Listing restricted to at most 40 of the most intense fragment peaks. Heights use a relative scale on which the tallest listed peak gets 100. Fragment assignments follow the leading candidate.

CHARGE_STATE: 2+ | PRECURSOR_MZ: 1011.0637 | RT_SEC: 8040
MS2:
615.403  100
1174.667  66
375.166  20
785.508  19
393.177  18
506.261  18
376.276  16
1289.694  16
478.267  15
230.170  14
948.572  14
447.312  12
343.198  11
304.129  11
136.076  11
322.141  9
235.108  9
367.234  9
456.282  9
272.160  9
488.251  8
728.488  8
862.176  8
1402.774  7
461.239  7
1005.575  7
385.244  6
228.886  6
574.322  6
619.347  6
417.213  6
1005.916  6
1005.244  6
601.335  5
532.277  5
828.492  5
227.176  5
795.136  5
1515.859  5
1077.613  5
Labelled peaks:
* 376.276 = y1 +K[TMT6plex]
* 447.312 = y2 +A
* 615.403 = y4 +PA
* 728.488 = y5 +L
* 785.508 = y6 +G
* 948.572 = y7 +Y
* 1077.613 = y8 +E
* 1174.667 = y9 +P
* 1289.694 = y10 +D
* 1402.774 = y11 +L
* 1515.859 = y12 +L
* 235.108 = b2 +YA
* 322.141 = b3 +S
* 393.177 = b4 +A
* 506.261 = b5 +I
* 619.347 = b6 +L
* 304.129 = b3-H2O
* 375.166 = b4-H2O
* 488.251 = b5-H2O
* 601.335 = b6-H2O
* 478.267 = a5
* 227.176 = internal-IL
* 272.160 = internal-SAI
* 343.198 = internal-ASAI
* 385.244 = internal-SAIL
* 136.076 = immonium Y
* 230.170 = tag ion
Candidate: YASAILLDPEYGLPAAK[TMT6plex]
ID confidence: very high, 99%
Mods: a TMT 6/10/11-plex tag on K17; Calculated mass: 2020.1084 Da; Precursor error: +2.2 ppm; Bonds covered: 14 of 16; Protein match: Tagatose 1,6-diphosphate aldolase (lacD, A0A0E3CNA6); Protein's organism: Lacticaseibacillus rhamnosus; Observed mass: 2020.113 Da; Stretches of unproven order: Y1-A2, P14-A15

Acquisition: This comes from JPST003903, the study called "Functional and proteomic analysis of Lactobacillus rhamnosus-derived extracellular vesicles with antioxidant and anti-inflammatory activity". The specimen is from Lacticaseibacillus rhamnosus. Conditions of this sample: strain: BS-Pro-8 (KCTC 15876BP); material: bacterial vesicles (extracellular vesicles and cell-derived vesicles, pooled); method: TMT 6-plex, nano-LC C18, Orbitrap Exploris 480; tmt channels: extracellular vesicles and cell-derived vesicles. Proteolytic enzyme: trypsin. Spectra were acquired by HCD fragmentation.